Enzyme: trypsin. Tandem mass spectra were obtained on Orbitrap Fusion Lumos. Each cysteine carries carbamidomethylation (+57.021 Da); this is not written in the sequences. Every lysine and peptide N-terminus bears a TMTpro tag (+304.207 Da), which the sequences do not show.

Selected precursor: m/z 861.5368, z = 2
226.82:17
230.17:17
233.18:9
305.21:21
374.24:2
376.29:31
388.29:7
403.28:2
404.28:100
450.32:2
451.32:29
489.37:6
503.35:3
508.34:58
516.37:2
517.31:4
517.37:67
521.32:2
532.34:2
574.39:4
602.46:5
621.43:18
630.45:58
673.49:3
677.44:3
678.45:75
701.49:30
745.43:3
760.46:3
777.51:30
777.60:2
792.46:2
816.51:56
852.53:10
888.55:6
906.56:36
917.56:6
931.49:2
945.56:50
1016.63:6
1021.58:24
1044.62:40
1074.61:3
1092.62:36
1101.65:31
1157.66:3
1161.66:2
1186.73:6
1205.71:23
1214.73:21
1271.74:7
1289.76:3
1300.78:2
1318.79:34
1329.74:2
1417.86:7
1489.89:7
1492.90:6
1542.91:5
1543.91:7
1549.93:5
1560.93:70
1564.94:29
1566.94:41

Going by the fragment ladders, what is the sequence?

The precursor at m/z 861.5368 with charge 2+ has a neutral mass of 1721.059 Da.

The y ions, taken from the C-terminus, build up from water plus a proton (19.018):
y1 451.32: +432.30 = K(+304.21)
y2 508.34: +57.02 = G
y3 621.43: +113.09 = L/I
y4 678.45: +57.02 = G
y5 777.51: +99.06 = V
y6 906.56: +129.05 = E
y7 1021.58: +115.02 = D
y8 1092.62: +71.04 = A
y9 1205.71: +113.09 = L/I
y10 1318.79: +113.08 = L/I
Subtracting the last y ion from MH+: 403.28 = V with the terminal +304.21

Reading from the N-terminal end, the b series starts at a proton (1.007):
b1 404.28: +403.27 = V with the terminal +304.21
b2 517.37: +113.09 = L/I
b3 630.45: +113.08 = L/I
b4 701.49: +71.04 = A
b5 816.51: +115.02 = D
b6 945.56: +129.05 = E
b7 1044.62: +99.06 = V
b8 1101.65: +57.03 = G
b9 1214.73: +113.08 = L/I
b10 1271.74: +57.01 = G
The whole peptide (MH+ - H2O) lies 432.32 above the last b ion, matching K(+304.21)

The peptide VLLADEVGLGK is the match, with a theoretical mass of 1721.058 Da. Note that the steps do not separate L from I.

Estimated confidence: 98%
Peak annotations: y1 451.32, y2 508.34, y3 621.43, y4 678.45, y5 777.51, y6 906.56, y7 1021.58, y8 1092.62, y9 1205.71, y10 1318.79, b1 404.28, b2 517.37, b3 630.45, b4 701.49, b5 816.51, b6 945.56, b7 1044.62, b8 1101.65, b9 1214.73, b10 1271.74, y6-H2O 888.55, y8-H2O 1074.61, y10-H2O 1300.78, a1 376.29, a2 489.37, a3 602.46, a4 673.49, a6 917.56, a7 1016.63, a9 1186.73, precursor-H2O²⁺ 852.53, tag ion 305.21